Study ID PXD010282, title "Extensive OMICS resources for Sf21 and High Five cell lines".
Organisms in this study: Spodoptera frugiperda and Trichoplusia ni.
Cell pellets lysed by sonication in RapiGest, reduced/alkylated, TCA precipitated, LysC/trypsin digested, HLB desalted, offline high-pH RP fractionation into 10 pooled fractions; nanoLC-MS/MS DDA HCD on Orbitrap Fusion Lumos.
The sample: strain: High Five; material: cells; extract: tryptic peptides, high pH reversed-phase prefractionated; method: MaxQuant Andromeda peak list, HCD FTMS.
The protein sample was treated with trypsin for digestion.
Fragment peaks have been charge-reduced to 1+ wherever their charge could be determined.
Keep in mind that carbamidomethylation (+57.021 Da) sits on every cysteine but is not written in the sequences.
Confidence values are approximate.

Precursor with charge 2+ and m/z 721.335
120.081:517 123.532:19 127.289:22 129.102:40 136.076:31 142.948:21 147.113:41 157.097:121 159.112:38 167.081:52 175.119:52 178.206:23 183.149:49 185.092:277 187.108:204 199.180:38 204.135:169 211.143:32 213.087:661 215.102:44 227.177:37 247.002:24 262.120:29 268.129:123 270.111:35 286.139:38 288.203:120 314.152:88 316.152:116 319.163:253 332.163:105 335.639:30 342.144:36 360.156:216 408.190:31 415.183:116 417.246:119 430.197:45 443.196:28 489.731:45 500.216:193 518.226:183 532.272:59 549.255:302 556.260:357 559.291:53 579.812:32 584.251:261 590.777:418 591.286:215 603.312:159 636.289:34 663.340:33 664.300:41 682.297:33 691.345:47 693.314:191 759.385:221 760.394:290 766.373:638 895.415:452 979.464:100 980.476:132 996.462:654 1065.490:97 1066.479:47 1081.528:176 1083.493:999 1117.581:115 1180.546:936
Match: GGFPSTEYADELR, 0.99
Modified residues: none
Molecular formula: C63H92N16O23
Monoisotopic mass: 1440.6521 Da
Backbone bonds with an ion: 10 of 12
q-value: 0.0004
Species: Trichoplusia ni
Measured neutral mass: 1440.655 Da
Labelled peaks: y1 at 175.119, y2 at 288.203, y3 at 417.246, y4 at 532.272, y5 at 603.312, y6 at 766.373, y7 at 895.415, y8 at 996.462, y9 at 1083.493, y10 at 1180.546, y10²⁺ at 590.777, b3 at 262.120, y8-H2O²⁺ at 489.731, y9-H2O at 1065.490, PS-CO internal at 157.097, PS-H2O internal at 167.081, PS internal at 185.092, PST-H2O internal at 268.129, PST internal at 286.139, FPS-H2O internal at 314.152, FPS internal at 332.163, PSTE internal at 415.183, F immonium at 120.081, Y immonium at 136.076